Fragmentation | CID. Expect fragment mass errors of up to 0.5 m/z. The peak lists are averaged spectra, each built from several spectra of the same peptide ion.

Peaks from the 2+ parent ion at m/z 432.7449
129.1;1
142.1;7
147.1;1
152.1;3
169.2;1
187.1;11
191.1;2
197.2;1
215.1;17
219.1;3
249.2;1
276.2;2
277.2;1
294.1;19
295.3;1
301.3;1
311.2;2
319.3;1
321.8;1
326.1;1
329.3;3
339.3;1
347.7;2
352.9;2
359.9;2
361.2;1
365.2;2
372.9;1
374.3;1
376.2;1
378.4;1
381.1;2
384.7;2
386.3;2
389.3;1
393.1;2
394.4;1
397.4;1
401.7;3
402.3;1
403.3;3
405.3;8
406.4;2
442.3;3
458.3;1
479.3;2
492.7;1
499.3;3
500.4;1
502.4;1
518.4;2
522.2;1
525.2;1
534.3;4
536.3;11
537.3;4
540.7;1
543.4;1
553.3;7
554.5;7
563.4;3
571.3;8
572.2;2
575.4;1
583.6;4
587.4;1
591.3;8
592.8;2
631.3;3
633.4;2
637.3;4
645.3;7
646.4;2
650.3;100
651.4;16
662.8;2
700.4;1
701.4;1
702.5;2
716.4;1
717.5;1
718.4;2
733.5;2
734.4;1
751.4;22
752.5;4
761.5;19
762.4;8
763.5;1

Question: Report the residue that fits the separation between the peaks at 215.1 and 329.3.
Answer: Subtraction gives 114.2, which matches the residue mass of asparagine (N) (114.0).

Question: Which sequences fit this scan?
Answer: LTNIEFK
How sure: 99%
Competing matches: none close

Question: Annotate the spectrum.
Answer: 187.1 a_2 | 215.1 b_2 | 294.1 y_2 | 311.2 b_3-H2O | 329.3 b_3 | 405.3 y_3-H2O | 406.4 y_3-H2O isotope | 442.3 b_4 | 536.3 y_4 | 537.3 y_4 isotope | 553.3 b_5-H2O | 571.3 b_5 | 572.2 b_5 isotope | 633.4 y_5-NH3 | 650.3 y_5 | 651.4 y_5 isotope | 718.4 b_6 | 751.4 y_6 | 752.5 y_6 isotope

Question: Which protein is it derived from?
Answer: Fumarate hydratase, mitochondrial (fum1, O94552), residues 308 to 314.

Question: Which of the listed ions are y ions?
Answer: y2, y4, y5 and y6.